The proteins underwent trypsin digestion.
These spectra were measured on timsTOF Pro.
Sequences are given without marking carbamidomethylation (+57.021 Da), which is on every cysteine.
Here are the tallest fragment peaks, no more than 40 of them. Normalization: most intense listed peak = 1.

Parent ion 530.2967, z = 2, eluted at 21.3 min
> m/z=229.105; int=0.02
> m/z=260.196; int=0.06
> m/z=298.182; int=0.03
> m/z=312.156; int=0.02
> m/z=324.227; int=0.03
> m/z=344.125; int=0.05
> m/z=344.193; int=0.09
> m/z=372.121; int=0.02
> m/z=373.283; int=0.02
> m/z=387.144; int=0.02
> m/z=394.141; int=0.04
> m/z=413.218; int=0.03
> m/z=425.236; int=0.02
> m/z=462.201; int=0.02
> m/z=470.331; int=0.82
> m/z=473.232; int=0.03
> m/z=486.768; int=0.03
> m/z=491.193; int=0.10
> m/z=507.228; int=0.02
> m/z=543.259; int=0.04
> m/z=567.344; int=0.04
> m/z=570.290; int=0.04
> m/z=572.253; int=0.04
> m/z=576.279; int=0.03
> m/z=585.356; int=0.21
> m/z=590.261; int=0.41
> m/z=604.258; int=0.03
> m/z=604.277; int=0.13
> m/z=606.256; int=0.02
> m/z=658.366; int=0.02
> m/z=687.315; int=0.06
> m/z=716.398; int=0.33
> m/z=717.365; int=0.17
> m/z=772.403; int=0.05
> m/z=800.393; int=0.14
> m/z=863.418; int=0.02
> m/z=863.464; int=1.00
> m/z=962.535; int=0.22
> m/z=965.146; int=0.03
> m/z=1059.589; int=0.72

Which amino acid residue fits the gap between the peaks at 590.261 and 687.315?
Gap of 97.054 observed, consistent with residue mass 97.053 for proline (P).

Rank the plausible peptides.
PVFMDPLIK, 0.99

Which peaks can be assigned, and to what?
ion	m/z
y2	260.196
PLI internal	324.227
MDP internal	344.125
b3	344.193
y3	373.283
FMD internal	394.141
y4	470.331
FMDP internal	491.193
y5-H2O	567.344
b5-H2O	572.253
y5	585.356
b5	590.261
b6	687.315
y6	716.398
a7	772.403
b7	800.393
y7	863.464
y8	962.535
precursor	1059.589

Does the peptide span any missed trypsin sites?
Count: 0.

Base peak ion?
m/z 863.464 = y7; the last 7 residues (FMDPLIK), charge 1+.